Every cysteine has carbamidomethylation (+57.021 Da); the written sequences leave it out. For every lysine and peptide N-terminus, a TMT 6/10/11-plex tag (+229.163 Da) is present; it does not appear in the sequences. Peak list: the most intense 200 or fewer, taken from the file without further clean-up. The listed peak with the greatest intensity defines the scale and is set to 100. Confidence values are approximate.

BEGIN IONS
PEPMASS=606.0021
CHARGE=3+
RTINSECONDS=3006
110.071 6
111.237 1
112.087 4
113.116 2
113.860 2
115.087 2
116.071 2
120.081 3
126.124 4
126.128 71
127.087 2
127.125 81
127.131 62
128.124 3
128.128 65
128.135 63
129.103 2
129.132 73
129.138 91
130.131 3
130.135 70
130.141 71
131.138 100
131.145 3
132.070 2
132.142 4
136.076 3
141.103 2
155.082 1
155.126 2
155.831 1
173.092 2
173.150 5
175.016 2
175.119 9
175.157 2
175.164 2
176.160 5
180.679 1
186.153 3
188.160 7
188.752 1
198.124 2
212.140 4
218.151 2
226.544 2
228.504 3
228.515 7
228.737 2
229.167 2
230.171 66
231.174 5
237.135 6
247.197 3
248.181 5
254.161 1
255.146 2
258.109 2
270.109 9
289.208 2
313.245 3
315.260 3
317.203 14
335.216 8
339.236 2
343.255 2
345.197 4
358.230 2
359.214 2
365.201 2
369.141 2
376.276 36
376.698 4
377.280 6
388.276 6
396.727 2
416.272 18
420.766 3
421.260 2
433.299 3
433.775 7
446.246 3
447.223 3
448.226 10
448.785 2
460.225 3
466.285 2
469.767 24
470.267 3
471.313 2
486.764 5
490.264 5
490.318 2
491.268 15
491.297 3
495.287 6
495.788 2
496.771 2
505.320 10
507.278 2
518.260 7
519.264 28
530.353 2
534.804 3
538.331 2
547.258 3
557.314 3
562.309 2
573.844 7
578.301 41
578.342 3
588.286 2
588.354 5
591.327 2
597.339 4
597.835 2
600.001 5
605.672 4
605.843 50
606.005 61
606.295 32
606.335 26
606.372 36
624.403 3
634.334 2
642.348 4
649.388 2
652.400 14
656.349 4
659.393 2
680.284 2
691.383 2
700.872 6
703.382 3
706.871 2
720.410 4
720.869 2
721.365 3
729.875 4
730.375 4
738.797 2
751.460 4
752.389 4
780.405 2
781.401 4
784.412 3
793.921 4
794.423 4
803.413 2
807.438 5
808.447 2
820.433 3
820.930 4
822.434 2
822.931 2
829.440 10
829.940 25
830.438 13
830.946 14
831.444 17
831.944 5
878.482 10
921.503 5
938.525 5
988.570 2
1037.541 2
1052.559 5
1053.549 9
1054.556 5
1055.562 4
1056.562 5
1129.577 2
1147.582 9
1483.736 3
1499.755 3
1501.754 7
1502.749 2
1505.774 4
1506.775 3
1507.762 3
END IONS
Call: SVPRPGDASNTEK (prob. 99%)
Modifications: only the fixed ones
Theoretical neutral mass: 1814.9892 Da
Matched intensity: 64%
Cleavages seen: 8 of 12
Protein match: Ribulose-phosphate 3-epimerase (RPE1, P46969)
Species: Saccharomyces cerevisiae
Observed mass: 1814.984 Da
Annotated peaks:
112.087 → imm(R-NH3)
126.124 → tag reporter
126.128 → tag reporter
127.125 → tag reporter
127.131 → tag reporter
128.124 → tag reporter
128.128 → tag reporter
128.135 → tag reporter
129.132 → tag reporter
129.138 → tag reporter
130.131 → tag reporter
130.135 → tag reporter
130.141 → tag reporter
131.138 → tag reporter
131.145 → tag reporter
132.142 → tag reporter isotope
230.171 → intact tag
231.174 → intact tag isotope
270.109 → int(PGD)
289.208 → a1
317.203 → b1
335.216 → b4++
376.276 → y1
377.280 → y1 isotope
388.276 → a2
416.272 → b2
469.767 → b7++
470.267 → b7++ isotope
496.771 → b8-NH3++
505.320 → y2
588.354 → y3-H2O
600.001 → precursor-H2O+++
606.005 → precursor+++
606.335 → precursor+++ isotope
652.400 → b4-NH3
656.349 → b11++
700.872 → y11++
703.382 → y4-NH3
720.410 → y4
720.869 → b12++
721.365 → b12++ isotope
807.438 → y5
808.447 → y5 isotope
878.482 → y6
921.503 → b7-NH3
938.525 → b7
1129.577 → y9-H2O
1147.582 → y9

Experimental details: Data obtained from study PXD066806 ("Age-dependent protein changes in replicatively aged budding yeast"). The biological source of the sample is Saccharomyces cerevisiae. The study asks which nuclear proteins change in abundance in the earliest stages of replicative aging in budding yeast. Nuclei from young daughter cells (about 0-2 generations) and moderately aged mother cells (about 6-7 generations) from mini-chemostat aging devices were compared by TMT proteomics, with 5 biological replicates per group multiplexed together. The sample: strain: BY4743 (diploid); material: isolated nuclei. Proteolytic enzyme: trypsin. The peptides were measured on Q Exactive.